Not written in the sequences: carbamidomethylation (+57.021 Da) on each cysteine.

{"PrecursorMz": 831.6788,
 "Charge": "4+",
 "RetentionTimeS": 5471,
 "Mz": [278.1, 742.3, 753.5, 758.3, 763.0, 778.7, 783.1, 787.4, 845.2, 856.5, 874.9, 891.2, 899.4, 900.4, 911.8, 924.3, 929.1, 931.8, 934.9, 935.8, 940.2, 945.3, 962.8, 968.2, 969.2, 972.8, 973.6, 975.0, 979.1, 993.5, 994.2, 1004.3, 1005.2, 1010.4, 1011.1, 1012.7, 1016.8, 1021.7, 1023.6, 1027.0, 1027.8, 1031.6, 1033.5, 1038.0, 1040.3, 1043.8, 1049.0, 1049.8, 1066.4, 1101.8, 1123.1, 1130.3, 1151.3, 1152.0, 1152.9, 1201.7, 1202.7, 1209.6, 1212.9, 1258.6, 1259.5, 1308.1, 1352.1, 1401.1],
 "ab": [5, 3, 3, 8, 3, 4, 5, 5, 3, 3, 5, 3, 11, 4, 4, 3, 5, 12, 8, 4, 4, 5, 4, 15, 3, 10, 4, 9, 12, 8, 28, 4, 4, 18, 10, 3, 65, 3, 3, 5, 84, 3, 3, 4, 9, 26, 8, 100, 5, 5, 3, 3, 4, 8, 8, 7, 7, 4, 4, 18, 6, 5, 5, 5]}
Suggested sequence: DETGEVITGVVTSSKKSESPVEYKAPLTIVC
Match confidence: very high
Could also be: nothing close
Chemical formula: C144H239N35O52S
Error: +0.2 ppm
Backbone bonds with an ion: 6 of 30
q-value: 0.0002
Taxon: Schizosaccharomyces pombe
Measured neutral mass: 3322.686 Da
Explained peaks: 278.1 -> y2 +VC | 975.0 -> y17++ | 931.8 -> y26+++ | 1201.7 -> b12 | 968.2 -> b19++ | 1016.8 -> b20++ +P | 972.8 -> b28-H2O+++ | 1010.4 -> b29-H2O+++ or y18-NH3++ | 1202.7 -> b12 iso1

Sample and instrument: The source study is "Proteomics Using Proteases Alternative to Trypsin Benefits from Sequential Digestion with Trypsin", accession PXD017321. The sample was prepared from Schizosaccharomyces pombe OY26. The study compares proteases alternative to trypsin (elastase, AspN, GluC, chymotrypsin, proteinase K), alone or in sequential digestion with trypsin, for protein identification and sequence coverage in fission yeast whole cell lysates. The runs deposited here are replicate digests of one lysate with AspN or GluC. Conditions of this sample: strain: oy26; material: whole cell lysate; extract: in-gel digest with AspN. For digestion, Asp-N was used. Setup: LTQ Orbitrap Elite, CID. Fragment m/z values are accurate only to about 0.5.